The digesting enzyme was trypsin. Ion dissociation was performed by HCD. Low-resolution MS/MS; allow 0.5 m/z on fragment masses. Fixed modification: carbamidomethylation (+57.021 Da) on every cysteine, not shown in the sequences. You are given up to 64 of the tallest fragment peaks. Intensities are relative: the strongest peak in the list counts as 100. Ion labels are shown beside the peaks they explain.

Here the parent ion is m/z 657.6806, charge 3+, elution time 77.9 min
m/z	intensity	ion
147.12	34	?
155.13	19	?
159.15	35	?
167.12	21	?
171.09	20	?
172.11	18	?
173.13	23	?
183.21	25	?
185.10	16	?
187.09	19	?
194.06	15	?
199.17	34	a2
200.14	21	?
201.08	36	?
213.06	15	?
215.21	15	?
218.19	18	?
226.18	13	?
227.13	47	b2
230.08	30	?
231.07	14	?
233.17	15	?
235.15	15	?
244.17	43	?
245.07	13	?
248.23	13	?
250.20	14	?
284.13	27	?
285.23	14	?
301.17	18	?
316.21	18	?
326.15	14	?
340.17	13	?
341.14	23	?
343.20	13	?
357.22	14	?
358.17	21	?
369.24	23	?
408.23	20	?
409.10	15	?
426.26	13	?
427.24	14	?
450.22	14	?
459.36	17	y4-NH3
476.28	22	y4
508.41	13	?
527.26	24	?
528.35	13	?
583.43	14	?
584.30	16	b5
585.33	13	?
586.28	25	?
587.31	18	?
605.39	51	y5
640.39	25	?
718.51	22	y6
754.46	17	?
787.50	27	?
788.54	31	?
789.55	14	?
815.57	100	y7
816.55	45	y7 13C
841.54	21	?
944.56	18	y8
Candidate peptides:
- LLEIDSVGAEEPLETSLR (fairly confident)
Precursor mass error: -0.4 ppm
Bond coverage: 7 of 17
Neutral mass: 1970.020 Da